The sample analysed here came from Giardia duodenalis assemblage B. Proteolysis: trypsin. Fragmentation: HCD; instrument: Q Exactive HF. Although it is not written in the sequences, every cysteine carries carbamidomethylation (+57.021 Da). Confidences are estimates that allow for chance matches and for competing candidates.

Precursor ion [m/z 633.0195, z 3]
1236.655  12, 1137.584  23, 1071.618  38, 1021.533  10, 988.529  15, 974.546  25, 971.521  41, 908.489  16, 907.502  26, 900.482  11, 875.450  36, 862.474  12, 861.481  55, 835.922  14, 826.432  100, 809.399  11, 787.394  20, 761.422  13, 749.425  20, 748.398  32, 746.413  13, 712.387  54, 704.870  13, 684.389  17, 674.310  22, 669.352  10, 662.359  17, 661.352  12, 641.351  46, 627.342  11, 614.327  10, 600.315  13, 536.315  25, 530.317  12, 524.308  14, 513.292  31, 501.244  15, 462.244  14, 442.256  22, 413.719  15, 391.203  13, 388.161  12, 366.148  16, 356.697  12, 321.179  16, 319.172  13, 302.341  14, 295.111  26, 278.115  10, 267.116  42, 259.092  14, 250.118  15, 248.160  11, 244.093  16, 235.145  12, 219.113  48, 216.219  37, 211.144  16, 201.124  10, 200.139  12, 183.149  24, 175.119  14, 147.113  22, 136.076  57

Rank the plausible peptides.
RWVAQANPLLSHYLTK, 99%

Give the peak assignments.
147.113: y1, 248.160: y2, 524.308: y4, 748.398: y6, 861.481: y7, 1071.618: y9, 536.315: y9^2+, 442.256: b3, 513.292: b4, 641.351: b5, 321.179: b5^2+, 712.387: b6, 356.697: b6^2+, 826.432: b7, 413.719: b7^2+, 462.244: b8^2+, 809.399: b7-17, 684.389: a6, 627.342: precursor-17^3+, 183.149: int PL-28, 201.124: int LS, 211.144: int PL, 388.161: int SHY, 501.244: int LSHY, 136.076: Y immonium

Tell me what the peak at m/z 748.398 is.
That's y6 at m/z 748.398, in other words the last 6 residues (SHYLTK), charge 1+.

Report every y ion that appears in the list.
y1, y2, y4, y6, y7 and y9.

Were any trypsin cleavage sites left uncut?
1, C-terminal to R1.